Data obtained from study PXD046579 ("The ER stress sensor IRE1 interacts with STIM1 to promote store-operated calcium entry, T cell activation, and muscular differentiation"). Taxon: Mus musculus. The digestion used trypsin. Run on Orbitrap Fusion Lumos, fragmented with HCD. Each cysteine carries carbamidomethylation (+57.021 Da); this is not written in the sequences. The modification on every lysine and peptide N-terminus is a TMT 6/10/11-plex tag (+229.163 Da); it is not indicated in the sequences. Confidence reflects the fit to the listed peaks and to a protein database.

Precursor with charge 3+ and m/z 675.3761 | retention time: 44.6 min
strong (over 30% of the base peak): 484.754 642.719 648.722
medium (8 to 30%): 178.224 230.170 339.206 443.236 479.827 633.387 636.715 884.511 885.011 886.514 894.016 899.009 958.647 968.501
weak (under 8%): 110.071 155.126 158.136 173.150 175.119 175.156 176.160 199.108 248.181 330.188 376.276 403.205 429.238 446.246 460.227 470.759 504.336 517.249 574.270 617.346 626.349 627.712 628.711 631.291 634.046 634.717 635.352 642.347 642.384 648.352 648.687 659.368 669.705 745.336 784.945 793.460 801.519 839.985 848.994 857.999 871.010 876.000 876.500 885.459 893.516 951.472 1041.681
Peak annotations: 376.276 -> y1, 504.336 -> y2, 958.647 -> y4, 479.827 -> y4²⁺, 446.246 -> b2, 659.368 -> b4, 330.188 -> b4²⁺, 885.459 -> b6, 443.236 -> b6²⁺, 1041.681 -> y5-H3PO4, 642.347 -> b4-NH3, 968.501 -> b7-H3PO4, 484.754 -> b7-H3PO4²⁺, 642.719 -> prec-H3PO4³⁺, 669.705 -> prec-NH3³⁺, 230.170 -> intact tag
Potential peptides:
#1 SEGRPET(+79.97)PKQK | 99%
PTMs: phosphorylation on T7 | Chemical formula: C76[13C]12H150N20[15N]3O28P | Error: -0.4 ppm | Matched intensity: 45% | Bonds covered: 6 of 10 | Organism: Mus musculus | Measured neutral mass: 2023.106 Da